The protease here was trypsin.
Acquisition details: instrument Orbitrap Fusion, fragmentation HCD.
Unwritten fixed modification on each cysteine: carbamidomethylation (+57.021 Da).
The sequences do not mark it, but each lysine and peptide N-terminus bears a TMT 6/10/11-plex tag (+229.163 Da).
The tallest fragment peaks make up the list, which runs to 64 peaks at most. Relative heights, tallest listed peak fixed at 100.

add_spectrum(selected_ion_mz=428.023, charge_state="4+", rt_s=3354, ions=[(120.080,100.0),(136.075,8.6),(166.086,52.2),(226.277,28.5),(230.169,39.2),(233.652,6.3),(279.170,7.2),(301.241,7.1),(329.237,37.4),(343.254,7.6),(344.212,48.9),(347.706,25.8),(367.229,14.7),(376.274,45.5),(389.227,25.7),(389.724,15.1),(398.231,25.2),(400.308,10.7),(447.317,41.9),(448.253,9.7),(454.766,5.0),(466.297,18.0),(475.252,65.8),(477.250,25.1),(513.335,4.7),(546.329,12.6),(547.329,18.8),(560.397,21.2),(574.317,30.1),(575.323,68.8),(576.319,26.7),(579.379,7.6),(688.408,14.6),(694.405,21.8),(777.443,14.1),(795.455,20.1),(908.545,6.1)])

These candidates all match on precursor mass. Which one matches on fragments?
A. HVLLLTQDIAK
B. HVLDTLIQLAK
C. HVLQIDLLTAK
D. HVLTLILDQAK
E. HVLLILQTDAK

Answer: B, HVLDTLIQLAK.

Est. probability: 0.99
Annotated peaks: 230.169 (intact tag); 233.652 (b2^2+); 347.706 (b4^2+); 367.229 (b1); 376.274 (y1); 389.227 (b5-H2O^2+); 398.231 (b5^2+); 447.317 (y2); 454.766 (b6^2+); 466.297 (b2); 560.397 (y3); 579.379 (b3); 694.405 (b4); 777.443 (b5-H2O); 795.455 (b5); 908.545 (b6)